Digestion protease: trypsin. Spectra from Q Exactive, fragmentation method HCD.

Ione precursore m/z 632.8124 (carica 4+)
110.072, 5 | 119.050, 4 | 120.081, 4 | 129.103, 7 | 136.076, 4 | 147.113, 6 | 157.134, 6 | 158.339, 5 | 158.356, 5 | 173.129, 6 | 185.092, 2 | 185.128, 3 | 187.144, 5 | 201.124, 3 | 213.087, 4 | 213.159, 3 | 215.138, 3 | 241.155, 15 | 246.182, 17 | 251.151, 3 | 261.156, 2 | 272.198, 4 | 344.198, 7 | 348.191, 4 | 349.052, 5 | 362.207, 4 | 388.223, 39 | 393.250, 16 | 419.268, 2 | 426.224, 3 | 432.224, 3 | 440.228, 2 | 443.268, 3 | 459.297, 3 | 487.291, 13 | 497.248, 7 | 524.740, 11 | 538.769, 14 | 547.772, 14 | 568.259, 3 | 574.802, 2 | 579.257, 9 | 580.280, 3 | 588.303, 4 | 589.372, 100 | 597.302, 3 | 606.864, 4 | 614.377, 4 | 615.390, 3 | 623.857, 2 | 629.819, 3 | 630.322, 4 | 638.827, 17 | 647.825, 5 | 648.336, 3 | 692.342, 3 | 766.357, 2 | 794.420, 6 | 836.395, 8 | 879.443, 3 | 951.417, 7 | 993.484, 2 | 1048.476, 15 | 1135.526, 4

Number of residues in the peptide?
Residue count: 25.

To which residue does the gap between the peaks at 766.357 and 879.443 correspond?
Spacing 113.086 -> leucine or isoleucine (L/I), residue mass 113.084.

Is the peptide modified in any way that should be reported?
Yes, it carries carbamidomethylation on C20.

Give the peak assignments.
147.113,y(1) +K
261.156,y(3) +GG
348.191,y(4) +S
579.257,y(6) +C[Carbamidomethyl]A
692.342,y(7) +L
836.395,y(9) +GS
951.417,y(10) +D
1048.476,y(11) +P
524.740,y(11)++
1135.526,y(12) +S
568.259,y(12)++
251.151,b(2) +HI
766.357,b(7)
879.443,b(8) +L
440.228,b(8)++
993.484,b(9) +N
497.248,b(9)++
547.772,b(10)++ +T
597.302,b(11)++ +V
647.825,b(12)++ +T
432.224,b(12)+++
129.103,y(1)-H2O
538.769,b(10)-H2O++
588.303,b(11)-H2O++
638.827,b(12)-H2O++
110.072,imm. H
136.076,imm. Y

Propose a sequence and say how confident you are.
HIGHTGYLNTVTVSPDGSLC[Carbamidomethyl]ASGGK, confident